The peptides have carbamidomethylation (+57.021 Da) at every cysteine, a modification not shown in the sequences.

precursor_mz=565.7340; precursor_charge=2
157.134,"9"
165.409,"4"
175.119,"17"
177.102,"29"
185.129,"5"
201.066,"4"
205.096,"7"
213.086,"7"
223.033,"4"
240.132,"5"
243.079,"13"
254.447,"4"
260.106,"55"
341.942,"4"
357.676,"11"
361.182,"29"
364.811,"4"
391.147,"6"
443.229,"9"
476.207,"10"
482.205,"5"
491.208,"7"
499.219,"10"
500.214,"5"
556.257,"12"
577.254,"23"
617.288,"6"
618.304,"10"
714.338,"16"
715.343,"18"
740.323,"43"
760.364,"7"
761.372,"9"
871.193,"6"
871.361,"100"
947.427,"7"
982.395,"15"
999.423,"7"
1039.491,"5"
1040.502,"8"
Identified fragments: y(1) (175.119), b(2)-NH3 (243.079), b(2) (260.106), y(3) (361.182), b(3) (391.147), y(4) (476.207), y(8)-H2O^2 (491.208), y(8)^2 (500.214), y(5) (577.254), y(6) (740.323), y(7) (871.361), y(8)-NH3 (982.395), y(8) (999.423)
Top hit: MQMYTDGER, probability 99%
Matched intensity: 60% | From protein: Uncharacterized protein aq_545 (aq_545, O66822) | Position in protein: 1-9 | Protein's organism: Aquifex aeolicus | Precursor neutral mass: 1129.453 Da | Order taken from the database: G7-E8

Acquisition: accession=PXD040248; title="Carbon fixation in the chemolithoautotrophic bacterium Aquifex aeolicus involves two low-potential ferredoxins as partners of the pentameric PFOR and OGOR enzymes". Derived from Aquifex aeolicus. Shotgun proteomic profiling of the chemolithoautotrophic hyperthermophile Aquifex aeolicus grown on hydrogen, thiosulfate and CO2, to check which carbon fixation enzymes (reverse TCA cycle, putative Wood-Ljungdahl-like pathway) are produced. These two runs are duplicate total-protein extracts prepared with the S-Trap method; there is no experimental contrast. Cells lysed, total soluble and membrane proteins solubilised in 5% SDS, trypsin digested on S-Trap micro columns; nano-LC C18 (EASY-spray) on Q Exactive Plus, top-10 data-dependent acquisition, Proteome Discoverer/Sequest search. Sample details: strain: VF5; material: cells; medium: SME mineral medium with H2/CO2 and thiosulfate; time: late exponential phase; extract: soluble fraction. Digestion: trypsin. Acquired with HCD fragmentation.